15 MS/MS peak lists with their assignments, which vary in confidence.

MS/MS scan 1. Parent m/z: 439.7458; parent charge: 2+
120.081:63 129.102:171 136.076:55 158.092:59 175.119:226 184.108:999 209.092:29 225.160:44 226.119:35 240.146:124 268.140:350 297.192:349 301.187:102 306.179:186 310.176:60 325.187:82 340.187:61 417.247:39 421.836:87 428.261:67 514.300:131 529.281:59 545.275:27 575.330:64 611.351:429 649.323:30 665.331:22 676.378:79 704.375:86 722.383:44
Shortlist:
1. [-17.0265]-QRPPLER: 0.99
Molecular formula: C38H63N13O11 | Theoretical neutral mass: 877.4770 Da | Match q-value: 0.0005 | Taxon: Homo sapiens
Annotation: 175.119 = y1 +R | 417.247 = y3 +LE | 514.300 = y4 +P | 611.351 = y5 +P | 306.179 = y5(2+) | 268.140 = b2 +[-17.0265]-QR | 575.330 = b5 +PPL | 704.375 = b6 +E | 158.092 = y1-NH3 | 240.146 = a2 | 676.378 = a6 | 340.187 = PLE internal

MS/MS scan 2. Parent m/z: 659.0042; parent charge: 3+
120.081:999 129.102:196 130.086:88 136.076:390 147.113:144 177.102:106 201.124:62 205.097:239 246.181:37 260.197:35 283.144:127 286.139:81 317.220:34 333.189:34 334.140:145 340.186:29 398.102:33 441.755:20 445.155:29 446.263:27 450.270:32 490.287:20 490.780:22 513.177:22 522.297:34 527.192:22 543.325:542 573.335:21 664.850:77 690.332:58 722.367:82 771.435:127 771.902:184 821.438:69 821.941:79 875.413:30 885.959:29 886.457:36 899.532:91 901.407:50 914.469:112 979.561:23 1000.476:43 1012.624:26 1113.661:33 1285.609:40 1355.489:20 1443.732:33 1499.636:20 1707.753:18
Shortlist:
1. FGIVDSYWKSLM[+15.9949]SQAVK: 0.90
Molecular formula: C91H139N21O26S | Theoretical neutral mass: 1973.9921 Da | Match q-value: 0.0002 | Taxon: Homo sapiens
Annotation: 147.113 = y1 +K | 246.181 = y2 +V | 317.220 = y3 +A | 1443.732 = y12 | 722.367 = y12(2+) | 885.959 = y15(2+) +IVD | 914.469 = y16(2+) +G | 205.097 = b2 +FG | 129.102 = y1-H2O | 130.086 = y1-NH3 | 177.102 = a2 | 201.124 = SL internal | 120.081 = F immonium | 136.076 = Y immonium | 886.457 = y15(2+) M+1

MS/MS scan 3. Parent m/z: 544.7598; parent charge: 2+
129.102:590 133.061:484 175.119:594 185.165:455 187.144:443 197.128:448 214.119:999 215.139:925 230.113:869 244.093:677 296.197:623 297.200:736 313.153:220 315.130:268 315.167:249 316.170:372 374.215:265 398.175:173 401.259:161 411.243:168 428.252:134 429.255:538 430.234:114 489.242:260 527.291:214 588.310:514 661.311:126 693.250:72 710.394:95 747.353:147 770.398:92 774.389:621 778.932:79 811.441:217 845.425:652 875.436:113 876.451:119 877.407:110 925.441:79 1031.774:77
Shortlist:
1. DQAWVDAQR: 0.99
Molecular formula: C46H69N15O16 | Theoretical neutral mass: 1087.5047 Da | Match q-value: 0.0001 | Taxon: Homo sapiens
Annotation: 175.119 = y1 +R | 374.215 = y3 +AQ | 489.242 = y4 +D | 588.310 = y5 +V | 774.389 = y6 +W | 845.425 = y7 +A | 244.093 = b2 +DQ | 315.130 = b3 +A

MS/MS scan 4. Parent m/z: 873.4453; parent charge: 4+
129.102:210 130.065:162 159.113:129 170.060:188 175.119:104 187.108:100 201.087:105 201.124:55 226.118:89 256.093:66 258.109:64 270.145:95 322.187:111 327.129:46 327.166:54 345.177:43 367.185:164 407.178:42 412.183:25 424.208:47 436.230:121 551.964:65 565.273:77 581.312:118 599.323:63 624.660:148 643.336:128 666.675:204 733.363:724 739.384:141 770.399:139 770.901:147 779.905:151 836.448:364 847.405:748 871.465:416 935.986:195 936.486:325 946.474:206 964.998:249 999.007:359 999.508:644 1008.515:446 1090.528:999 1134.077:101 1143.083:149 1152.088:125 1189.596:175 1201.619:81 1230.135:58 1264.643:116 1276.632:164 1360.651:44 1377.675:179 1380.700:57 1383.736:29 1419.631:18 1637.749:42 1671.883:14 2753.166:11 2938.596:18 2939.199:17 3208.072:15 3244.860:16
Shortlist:
1. KLKTEQGGAHFSVSSLAEGSVTSVGSVNPAENFR: 0.90
Molecular formula: C150H240N44O52 | Theoretical neutral mass: 3489.7488 Da | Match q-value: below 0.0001 | Taxon: Homo sapiens
Annotation: 175.119 = y1 +R | 322.187 = y2 +F | 436.230 = y3 +N | 565.273 = y4 +E | 733.363 = y6 +PA | 367.185 = y6(2+) | 847.405 = y7 +N | 424.208 = y7(2+) | 946.474 = y8 +V | 1090.528 = y10 +GS | 1189.596 = y11 +V | 1276.632 = y12 +S | 1377.675 = y13 +T | 599.323 = b11(2+) | 1383.736 = b13 +SV | 871.465 = b17(2+) | 581.312 = b17(3+) | 935.986 = b18(2+) +E | 643.336 = b19(3+) +G | 1360.651 = y13-NH3 | 770.399 = b15-H2O(2+) | 999.007 = b20-H2O(2+) | 999.508 = b20-NH3(2+) | 1143.083 = b23-NH3(2+) | 1264.643 = b26-NH3(2+) | 159.113 = SV-CO internal | 187.108 = SV internal | 201.087 = AE internal | 201.124 = SL internal | 258.109 = EQ internal | 345.177 = GSVT internal | 412.183 = NPAE internal | 770.901 = b15-H2O(2+) M+1 | 936.486 = b18(2+) M+1

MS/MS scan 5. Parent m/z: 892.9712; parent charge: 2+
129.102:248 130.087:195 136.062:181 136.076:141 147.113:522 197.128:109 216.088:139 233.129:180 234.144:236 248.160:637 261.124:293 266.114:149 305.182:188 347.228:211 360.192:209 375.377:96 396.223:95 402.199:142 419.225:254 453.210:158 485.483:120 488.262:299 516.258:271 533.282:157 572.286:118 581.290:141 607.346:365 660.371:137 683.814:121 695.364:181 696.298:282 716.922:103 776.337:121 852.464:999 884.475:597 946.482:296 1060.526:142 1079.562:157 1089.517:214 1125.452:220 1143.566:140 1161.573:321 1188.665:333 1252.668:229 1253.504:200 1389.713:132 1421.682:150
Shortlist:
1. QGPLHGM[+15.9949]LINTPYVTK: 0.90
Molecular formula: C80H129N21O23S | Theoretical neutral mass: 1783.9291 Da | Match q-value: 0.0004 | Taxon: Homo sapiens
Annotation: 147.113 = y1 +K | 248.160 = y2 +T | 347.228 = y3 +V | 607.346 = y5 +PY | 1252.668 = y11 | 1389.713 = y12 +H | 695.364 = y12(2+) | 396.223 = b4 | 533.282 = b5 +H | 129.102 = y1-H2O | 130.087 = y1-NH3 | 1188.665 = y11-CH4SO | 266.114 = b3-NH3 | 516.258 = b5-NH3 | 946.482 = b9-NH3 | 1060.526 = b10-NH3 | 1161.573 = b11-NH3 | 581.290 = b11-NH3(2+) | 1421.682 = b13-NH3 | 233.129 = PY-CO internal | 261.124 = PY internal | 360.192 = PYV internal | 136.076 = Y immonium

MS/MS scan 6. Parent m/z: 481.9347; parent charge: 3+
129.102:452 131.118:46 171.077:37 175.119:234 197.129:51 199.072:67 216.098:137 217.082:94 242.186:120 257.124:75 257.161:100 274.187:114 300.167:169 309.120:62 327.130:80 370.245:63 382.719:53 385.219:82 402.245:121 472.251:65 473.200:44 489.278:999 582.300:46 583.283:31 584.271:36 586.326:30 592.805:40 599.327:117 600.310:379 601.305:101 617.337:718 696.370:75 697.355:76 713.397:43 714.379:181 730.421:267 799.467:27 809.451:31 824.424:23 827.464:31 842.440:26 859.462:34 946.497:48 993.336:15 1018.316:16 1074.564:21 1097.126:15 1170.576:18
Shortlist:
1. LKQQSELQSQVR: 0.95
Molecular formula: C60H106N20O21 | Theoretical neutral mass: 1442.7841 Da | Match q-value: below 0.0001 | Taxon: Homo sapiens
Annotation: 175.119 = y1 +R | 274.187 = y2 +V | 402.245 = y3 +Q | 489.278 = y4 +S | 617.337 = y5 +Q | 730.421 = y6 +L | 859.462 = y7 +E | 946.497 = y8 +S | 242.186 = b2 +LK | 370.245 = b3 +Q | 714.379 = b6 +QSE | 827.464 = b7 +L | 257.161 = y2-NH3 | 385.219 = y3-NH3 | 472.251 = y4-NH3 | 599.327 = y5-H2O | 600.310 = y5-NH3 | 300.167 = y5-H2O(2+) | 713.397 = y6-NH3 | 842.440 = y7-NH3 | 592.805 = y10-H2O(2+) | 696.370 = b6-H2O | 697.355 = b6-NH3 | 809.451 = b7-H2O | 799.467 = a7 | 199.072 = SE-H2O internal | 216.098 = QS internal | 217.082 = SE internal | 257.124 = QQ internal | 473.200 = QQSE internal

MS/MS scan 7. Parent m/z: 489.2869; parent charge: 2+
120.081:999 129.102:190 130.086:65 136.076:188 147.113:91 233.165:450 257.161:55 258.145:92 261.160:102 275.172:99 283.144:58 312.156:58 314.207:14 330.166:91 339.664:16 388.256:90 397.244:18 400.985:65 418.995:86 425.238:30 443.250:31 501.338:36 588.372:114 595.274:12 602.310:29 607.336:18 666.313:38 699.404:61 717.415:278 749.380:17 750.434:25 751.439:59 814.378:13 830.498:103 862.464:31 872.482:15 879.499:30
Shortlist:
1. FLESLLQK: 0.99
Molecular formula: C46H76N10O13 | Theoretical neutral mass: 976.5593 Da | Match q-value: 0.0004 | Taxon: Homo sapiens
Annotation: 147.113 = y1 +K | 275.172 = y2 +Q | 388.256 = y3 +L | 501.338 = y4 +L | 588.372 = y5 +S | 717.415 = y6 +E | 830.498 = y7 +L | 261.160 = b2 +FL | 129.102 = y1-H2O | 130.086 = y1-NH3 | 257.161 = y2-H2O | 258.145 = y2-NH3 | 699.404 = y6-H2O | 233.165 = a2 | 312.156 = LES-H2O internal | 314.207 = SLL internal | 330.166 = LES internal | 443.250 = LESL internal | 120.081 = F immonium

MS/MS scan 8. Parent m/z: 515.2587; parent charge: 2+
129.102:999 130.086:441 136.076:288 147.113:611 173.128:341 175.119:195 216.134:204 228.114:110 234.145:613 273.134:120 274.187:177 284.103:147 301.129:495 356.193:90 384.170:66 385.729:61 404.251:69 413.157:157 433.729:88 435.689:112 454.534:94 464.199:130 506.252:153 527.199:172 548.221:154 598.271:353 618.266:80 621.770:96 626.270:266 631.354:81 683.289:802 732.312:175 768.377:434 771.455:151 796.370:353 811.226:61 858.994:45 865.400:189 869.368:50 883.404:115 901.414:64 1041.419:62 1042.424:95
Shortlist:
1. EYFWGLSK: 0.70
Annotation: 147.113 = y1 +K | 234.145 = y2 +S | 404.251 = y4 +GL | 626.270 = b4 | 683.289 = b5 +G | 796.370 = b6 +L | 883.404 = b7 +S | 129.102 = y1-H2O | 130.086 = y1-NH3 | 216.134 = y2-H2O | 865.400 = b7-H2O | 598.271 = a4 | 768.377 = a6 | 506.252 = precursor-H2O(2+) | 136.076 = Y immonium

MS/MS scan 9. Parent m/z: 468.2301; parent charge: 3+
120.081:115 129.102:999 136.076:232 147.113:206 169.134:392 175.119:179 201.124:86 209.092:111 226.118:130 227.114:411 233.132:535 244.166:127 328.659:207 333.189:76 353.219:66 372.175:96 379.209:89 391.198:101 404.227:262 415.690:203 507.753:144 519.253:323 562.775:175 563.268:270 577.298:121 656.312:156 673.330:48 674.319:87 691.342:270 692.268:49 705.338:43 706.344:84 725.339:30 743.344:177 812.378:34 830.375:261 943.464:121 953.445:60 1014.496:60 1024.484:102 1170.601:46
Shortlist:
1. M[+15.9949]IQALSSHDAGTR: 0.99
Molecular formula: C56H95N19O21S | Theoretical neutral mass: 1401.6671 Da | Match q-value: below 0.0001 | Taxon: Homo sapiens
Annotation: 175.119 = y1 +R | 333.189 = y3 +GT | 404.227 = y4 +A | 519.253 = y5 +D | 656.312 = y6 +H | 328.659 = y6(2+) | 743.344 = y7 +S | 372.175 = y7(2+) | 830.375 = y8 +S | 415.690 = y8(2+) | 943.464 = y9 +L | 1014.496 = y10 +A | 507.753 = y10(2+) | 725.339 = y7-H2O | 562.775 = y11-H2O(2+) | 563.268 = y11-NH3(2+) | 233.132 = a2 | 201.124 = LS internal

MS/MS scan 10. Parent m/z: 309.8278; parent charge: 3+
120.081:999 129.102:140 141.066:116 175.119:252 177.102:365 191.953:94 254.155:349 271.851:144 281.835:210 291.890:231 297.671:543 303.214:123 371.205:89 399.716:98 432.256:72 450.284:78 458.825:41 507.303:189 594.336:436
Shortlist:
1. EGFSGFKR: 0.99
Molecular formula: C42H62N12O12 | Theoretical neutral mass: 926.4610 Da | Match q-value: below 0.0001 | Taxon: Homo sapiens
Annotation: 175.119 = y1 +R | 303.214 = y2 +K | 450.284 = y3 +F | 507.303 = y4 +G | 254.155 = y4(2+) | 594.336 = y5 +S | 297.671 = y5(2+) | 371.205 = y6(2+) +F | 399.716 = y7(2+) +G | 120.081 = F immonium

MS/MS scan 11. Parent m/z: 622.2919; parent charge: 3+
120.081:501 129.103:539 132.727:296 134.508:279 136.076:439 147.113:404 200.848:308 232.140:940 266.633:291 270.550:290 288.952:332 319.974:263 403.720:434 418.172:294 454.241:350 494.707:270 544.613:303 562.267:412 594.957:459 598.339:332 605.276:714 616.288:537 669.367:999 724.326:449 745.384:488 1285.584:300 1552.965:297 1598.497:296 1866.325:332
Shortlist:
1. RAPSSVAHTSM[+15.9949]SDNGGFK: 0.90
Molecular formula: C76H121N25O28S | Theoretical neutral mass: 1863.8534 Da | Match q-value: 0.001 | Taxon: Homo sapiens
Annotation: 147.113 = y1 +K | 724.326 = y7 | 669.367 = b7 | 403.720 = b8(2+) +H | 454.241 = b9(2+) +T | 129.103 = y1-H2O | 562.267 = b11-H2O(2+) | 616.288 = precursor-H2O(3+) | 120.081 = F immonium

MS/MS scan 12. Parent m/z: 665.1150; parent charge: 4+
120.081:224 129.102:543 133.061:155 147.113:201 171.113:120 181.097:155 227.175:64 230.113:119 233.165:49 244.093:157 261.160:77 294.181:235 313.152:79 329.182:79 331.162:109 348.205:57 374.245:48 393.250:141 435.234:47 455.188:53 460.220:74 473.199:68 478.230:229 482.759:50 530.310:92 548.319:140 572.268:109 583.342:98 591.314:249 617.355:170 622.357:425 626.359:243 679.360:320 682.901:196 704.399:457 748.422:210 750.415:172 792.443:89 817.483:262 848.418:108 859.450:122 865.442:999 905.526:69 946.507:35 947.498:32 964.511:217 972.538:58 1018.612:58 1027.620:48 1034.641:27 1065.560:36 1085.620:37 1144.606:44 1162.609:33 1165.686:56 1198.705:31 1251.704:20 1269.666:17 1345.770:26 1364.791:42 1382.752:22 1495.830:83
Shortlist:
1. SDKFLIIPLHSLMPTVNQTQVFK picked at isotope +1: 0.90
Molecular formula: C123H198N30O33S | Theoretical neutral mass: 2655.4458 Da
Annotation: 147.113 = y1 +K | 294.181 = y2 +F | 393.250 = y3 +V | 261.160 = y4(2+) +Q | 622.357 = y5 +T | 750.415 = y6 +Q | 331.162 = b3 +SDK | 478.230 = b4 +F | 591.314 = b5 +L | 704.399 = b6 +I | 817.483 = b7 +I | 1027.620 = b9 +PL | 1251.704 = b11 +HS | 626.359 = b11(2+) | 1364.791 = b12 +L | 682.901 = b12(2+) | 1495.830 = b13 +M | 748.422 = b13(2+) | 129.102 = y1-H2O | 946.507 = y8-NH3 | 1144.606 = y10-NH3 | 313.152 = b3-H2O | 460.220 = b4-H2O | 617.355 = b11-H2O(2+) | 227.175 = LI internal | 230.113 = QT internal | 329.182 = TQV internal | 348.205 = PLH internal | 374.245 = FLI internal | 435.234 = PLHS internal | 548.319 = PLHSL internal | 679.360 = PLHSLM internal | 120.081 = F immonium

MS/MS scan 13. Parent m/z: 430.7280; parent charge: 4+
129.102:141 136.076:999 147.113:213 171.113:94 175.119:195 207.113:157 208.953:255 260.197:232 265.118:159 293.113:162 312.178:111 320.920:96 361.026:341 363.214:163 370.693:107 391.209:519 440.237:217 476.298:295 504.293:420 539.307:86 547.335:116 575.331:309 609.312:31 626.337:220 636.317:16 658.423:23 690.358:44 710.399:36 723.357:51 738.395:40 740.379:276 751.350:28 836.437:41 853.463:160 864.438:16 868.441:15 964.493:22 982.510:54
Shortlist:
1. RAYIAYELNSVQHR: 0.99
Molecular formula: C76H118N24O22 | Theoretical neutral mass: 1718.8853 Da | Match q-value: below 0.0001 | Taxon: Homo sapiens
Annotation: 175.119 = y1 +R | 312.178 = y2 +H | 440.237 = y3 +Q | 539.307 = y4 +V | 626.337 = y5 +S | 740.379 = y6 +N | 370.693 = y6(2+) | 853.463 = y7 +L | 982.510 = y8 +E | 391.209 = b3 +RAY | 504.293 = b4 +I | 575.331 = b5 +A | 738.395 = b6 +Y | 609.312 = y5-NH3 | 723.357 = y6-NH3 | 836.437 = y7-NH3 | 964.493 = y8-H2O | 363.214 = a3 | 476.298 = a4 | 547.335 = a5 | 710.399 = a6 | 265.118 = YE-CO internal | 293.113 = YE internal | 136.076 = Y immonium

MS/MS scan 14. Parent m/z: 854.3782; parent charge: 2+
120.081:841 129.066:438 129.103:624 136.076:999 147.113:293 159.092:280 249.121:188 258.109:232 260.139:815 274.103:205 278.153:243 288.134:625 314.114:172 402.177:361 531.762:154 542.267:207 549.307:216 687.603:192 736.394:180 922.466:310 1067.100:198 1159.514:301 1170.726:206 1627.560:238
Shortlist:
1. TWNFSMNDYSALMK: 0.90
Molecular formula: C76H110N18O23S2 | Theoretical neutral mass: 1706.7433 Da | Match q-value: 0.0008 | Taxon: Homo sapiens
Annotation: 147.113 = y1 +K | 278.153 = y2 +M | 549.307 = y5 +SAL | 1159.514 = y10 | 288.134 = b2 +TW | 402.177 = b3 +N | 129.103 = y1-H2O | 260.139 = a2 | 120.081 = F immonium | 136.076 = Y immonium | 159.092 = W immonium

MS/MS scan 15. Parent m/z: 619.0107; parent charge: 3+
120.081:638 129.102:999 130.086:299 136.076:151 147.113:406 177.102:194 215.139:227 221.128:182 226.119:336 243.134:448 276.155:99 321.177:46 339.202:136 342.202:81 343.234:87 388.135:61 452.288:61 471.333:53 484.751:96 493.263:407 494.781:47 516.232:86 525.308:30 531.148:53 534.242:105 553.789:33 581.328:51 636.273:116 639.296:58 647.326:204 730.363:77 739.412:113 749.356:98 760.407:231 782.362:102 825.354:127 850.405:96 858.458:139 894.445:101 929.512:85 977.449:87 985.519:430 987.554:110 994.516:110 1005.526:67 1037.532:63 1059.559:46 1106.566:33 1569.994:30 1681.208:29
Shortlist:
1. QKTQLASLPQIIEEEK: 0.90
Molecular formula: C81H139N21O28 | Theoretical neutral mass: 1854.0098 Da | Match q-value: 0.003 | Taxon: Homo sapiens
Annotation: 147.113 = y1 +K | 276.155 = y2 +E | 534.242 = y4 +EE | 647.326 = y5 +I | 760.407 = y6 +I | 985.519 = y8 +PQ | 493.263 = y8(2+) | 129.102 = y1-H2O | 130.086 = y1-NH3 | 516.232 = y4-H2O | 484.751 = y8-NH3(2+) | 120.081 = b2-H2O(2+) | 739.412 = b7-H2O | 339.202 = LPQ internal | 388.135 = EEE internal | 452.288 = LPQI internal | 581.328 = PQIIE internal

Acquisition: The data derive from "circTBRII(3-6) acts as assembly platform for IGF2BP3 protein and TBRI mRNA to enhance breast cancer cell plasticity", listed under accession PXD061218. The sample was obtained from Homo sapiens. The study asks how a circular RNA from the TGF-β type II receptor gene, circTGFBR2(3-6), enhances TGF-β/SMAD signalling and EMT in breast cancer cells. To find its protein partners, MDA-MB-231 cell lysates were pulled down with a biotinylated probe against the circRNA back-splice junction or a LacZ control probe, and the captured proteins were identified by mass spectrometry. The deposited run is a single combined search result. Sample conditions: strain: MDA-MB-231; material: cell lysate; extract: RNA pull-down with biotinylated antisense probe, on-bead tryptic digest. Peptides were produced with trypsin as the protease. The spectra come from Orbitrap Exploris 480, and fragmentation was by HCD.